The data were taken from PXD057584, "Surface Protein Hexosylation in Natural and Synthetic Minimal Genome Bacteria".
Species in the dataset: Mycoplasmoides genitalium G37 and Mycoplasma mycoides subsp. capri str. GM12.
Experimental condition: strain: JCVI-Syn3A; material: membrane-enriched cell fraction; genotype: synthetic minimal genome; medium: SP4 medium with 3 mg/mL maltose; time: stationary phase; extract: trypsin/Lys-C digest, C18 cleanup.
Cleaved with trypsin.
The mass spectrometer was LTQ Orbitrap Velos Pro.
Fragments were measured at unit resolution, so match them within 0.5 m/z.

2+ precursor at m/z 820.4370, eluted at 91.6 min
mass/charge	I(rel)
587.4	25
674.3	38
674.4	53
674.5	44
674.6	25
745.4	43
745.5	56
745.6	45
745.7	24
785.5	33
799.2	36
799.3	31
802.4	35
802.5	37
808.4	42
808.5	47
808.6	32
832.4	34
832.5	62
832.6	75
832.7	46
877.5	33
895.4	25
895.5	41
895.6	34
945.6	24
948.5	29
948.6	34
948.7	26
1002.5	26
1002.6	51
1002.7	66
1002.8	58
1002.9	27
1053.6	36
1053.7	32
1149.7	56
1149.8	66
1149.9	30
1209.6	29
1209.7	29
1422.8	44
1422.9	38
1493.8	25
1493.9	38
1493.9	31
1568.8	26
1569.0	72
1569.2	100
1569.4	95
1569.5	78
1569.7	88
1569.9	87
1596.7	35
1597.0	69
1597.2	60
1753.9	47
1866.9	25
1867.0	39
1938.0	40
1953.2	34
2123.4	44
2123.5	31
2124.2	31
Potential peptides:
1. DIYVFGLSASQQLAK, strong, 90%
Elemental formula: C75H118N18O23
Monoisotopic mass: 1638.8617 Da
Protein: ribose-phosphate diphosphokinase (prs, A0AAE2EI75)
Protein positions: 5-19
Measured neutral mass: 1638.859 Da
Residues whose order the peaks leave open: D1-V4, Q11-L13
Fragment assignments: y5 at 587.4, y6 +S at 674.4, y7 +A at 745.5, y8 +S at 832.6, y9 +L at 945.6, y10 +G at 1002.7, y11 +F at 1149.8, b7 at 808.5, b8 +S at 895.5, b10 +AS at 1053.6, b13 +QQL at 1422.8, b14 +A at 1493.9, b8-H2O at 877.5, b9-H2O at 948.6